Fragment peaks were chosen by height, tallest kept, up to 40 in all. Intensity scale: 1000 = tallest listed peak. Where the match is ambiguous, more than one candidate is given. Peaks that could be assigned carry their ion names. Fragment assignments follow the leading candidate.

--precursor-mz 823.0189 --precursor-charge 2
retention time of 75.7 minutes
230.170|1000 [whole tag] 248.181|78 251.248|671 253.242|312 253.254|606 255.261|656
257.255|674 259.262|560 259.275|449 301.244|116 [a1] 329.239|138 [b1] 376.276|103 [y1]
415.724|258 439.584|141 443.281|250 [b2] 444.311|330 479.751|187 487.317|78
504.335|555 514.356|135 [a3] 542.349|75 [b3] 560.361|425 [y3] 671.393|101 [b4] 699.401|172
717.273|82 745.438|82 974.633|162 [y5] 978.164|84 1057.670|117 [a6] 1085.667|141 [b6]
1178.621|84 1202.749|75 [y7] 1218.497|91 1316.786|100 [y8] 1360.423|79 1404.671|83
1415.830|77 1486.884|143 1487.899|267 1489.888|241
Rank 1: (tmt)-VNVEGK(tmt)PSK(tmt)
Assignment confidence: 99%
Mods: a TMT 6/10/11-plex tag on the N-terminus, a TMT 6/10/11-plex tag on K6 and a TMT 6/10/11-plex tag on K9 | Molecular formula: C65[13C]12H132N15[15N]3O20 | Error: +3.3 ppm | Bonds covered: 6 of 8 | Protein's organism: Mytilus galloprovincialis | Measured neutral mass: 1644.023 Da | Order not shown by the fragments: G5-K6, P7-S8

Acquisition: Organism(s): Mytilus galloprovincialis. Experimental condition: material: oocytes; multiplexed conditions: seawater control, DMSO 1.5 M, ethylene glycol 1.5 M, each cryoprotectant with flash freezing or monitored slow freezing; fraction: 6. For digestion, trypsin was used. The spectra were recorded on LTQ Orbitrap Elite.